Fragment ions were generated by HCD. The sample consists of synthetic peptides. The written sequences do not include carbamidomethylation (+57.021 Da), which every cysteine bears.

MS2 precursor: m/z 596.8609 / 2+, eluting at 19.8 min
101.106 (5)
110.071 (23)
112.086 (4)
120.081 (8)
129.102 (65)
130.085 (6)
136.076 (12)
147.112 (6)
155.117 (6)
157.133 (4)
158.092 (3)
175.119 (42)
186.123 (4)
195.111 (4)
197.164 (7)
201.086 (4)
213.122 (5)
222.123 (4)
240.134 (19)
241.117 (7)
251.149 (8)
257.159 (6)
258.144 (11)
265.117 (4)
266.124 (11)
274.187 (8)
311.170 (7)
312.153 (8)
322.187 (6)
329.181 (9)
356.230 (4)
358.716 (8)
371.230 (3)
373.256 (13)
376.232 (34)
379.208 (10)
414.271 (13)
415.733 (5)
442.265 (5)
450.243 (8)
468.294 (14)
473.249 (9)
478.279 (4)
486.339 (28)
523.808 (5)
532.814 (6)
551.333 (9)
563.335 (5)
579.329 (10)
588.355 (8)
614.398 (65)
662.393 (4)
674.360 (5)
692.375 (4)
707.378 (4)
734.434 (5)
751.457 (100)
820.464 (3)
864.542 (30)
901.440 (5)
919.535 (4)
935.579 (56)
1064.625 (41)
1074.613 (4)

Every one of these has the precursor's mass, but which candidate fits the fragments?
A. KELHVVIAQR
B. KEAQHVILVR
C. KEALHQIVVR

(C)

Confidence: 99%
Fragment matches:
ion	m/z
y6	751.46
y5	614.40
y8	935.58
y1	175.12
y9	1064.63
y6(2+)	376.23
y7	864.54
y4	486.34
immonium H	110.07
b2-18	240.13
y8(2+)	468.29
y3	373.26
a4	414.27
b2	258.14
internal-HQ	266.12
b5	579.33
internal-LHQ	379.21
b3	329.18
a5	551.33
internal-ALHQ	450.24
internal-LH	251.15
y2	274.19
b3-17	312.15
b3-18	311.17
b2-17	241.12
y9(2+)	532.81
internal-ALH	322.19
y2-17	257.16
y6-17	734.43
y9-18(2+)	523.81
b4	442.27
a1	101.11
b6	707.38
internal-HQIV	478.28
y3-17	356.23
b8	919.54
immonium R-17	112.09
internal-EA	201.09
y1-17	158.09
b7	820.46